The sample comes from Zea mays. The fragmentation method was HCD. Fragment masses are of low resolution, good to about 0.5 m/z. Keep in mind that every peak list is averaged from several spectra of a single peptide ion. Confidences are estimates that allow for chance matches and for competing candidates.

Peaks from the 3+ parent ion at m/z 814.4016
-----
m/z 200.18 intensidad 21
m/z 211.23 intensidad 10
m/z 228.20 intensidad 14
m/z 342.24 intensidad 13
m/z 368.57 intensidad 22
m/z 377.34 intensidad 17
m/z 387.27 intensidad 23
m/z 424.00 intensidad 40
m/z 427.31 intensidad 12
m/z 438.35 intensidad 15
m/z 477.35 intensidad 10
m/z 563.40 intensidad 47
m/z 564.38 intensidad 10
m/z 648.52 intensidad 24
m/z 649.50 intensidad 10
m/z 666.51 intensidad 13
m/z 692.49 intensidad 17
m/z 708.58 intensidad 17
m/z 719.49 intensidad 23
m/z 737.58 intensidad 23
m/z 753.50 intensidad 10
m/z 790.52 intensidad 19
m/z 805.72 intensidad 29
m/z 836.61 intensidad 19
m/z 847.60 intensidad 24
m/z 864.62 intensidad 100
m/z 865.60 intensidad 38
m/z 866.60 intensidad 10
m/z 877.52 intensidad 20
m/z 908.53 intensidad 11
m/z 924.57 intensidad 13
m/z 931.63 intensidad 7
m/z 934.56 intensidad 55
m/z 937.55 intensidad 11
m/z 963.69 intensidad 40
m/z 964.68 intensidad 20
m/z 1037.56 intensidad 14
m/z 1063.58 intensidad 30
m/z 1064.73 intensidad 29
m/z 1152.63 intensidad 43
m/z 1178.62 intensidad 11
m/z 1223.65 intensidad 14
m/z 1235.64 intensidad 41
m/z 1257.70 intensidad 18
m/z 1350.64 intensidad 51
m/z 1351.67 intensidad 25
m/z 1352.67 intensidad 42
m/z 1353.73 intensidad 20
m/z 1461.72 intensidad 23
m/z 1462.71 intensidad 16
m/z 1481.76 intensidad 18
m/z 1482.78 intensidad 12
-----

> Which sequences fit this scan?
#1 QGRLPLAQVQDGDEGSNLSAEEK | 0.99

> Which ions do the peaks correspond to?
563.40 = y5, 790.52 = y7 +NL, 877.52 = y8 +S, 934.56 = y9 +G, 1063.58 = y10 +E, 1178.62 = y11 +D, 1235.64 = y12 +G, 1350.64 = y13 +D, 342.24 = b3 +QGR, 228.20 = b4^2+ +L, 864.62 = b8, 963.69 = b9 +V, 387.27 = y3-H2O, 1461.72 = y14-NH3, 438.35 = b4-NH3, 648.52 = b6-NH3, 719.49 = b7-NH3, 847.60 = b8-NH3, 708.58 = a7, 836.61 = a8, 564.38 = y5 iso1, 649.50 = b6-NH3 iso1, 865.60 = b8 iso1, 964.68 = b9 iso1, 1351.67 = y13 iso1, 1462.71 = y14-NH3 iso1

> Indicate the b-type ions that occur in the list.
b3, b4, b8 and b9.

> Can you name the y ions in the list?
y5, y7, y8, y9, y10, y11, y12 and y13.

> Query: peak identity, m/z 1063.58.
The peak at m/z 1063.58 is y10: the last 10 residues (EGSNLSAEEK), charge 1+.

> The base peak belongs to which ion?
The peak at m/z 864.62 is the ion b8, which here means the first 8 residues (QGRLPLAQ), charge 1+.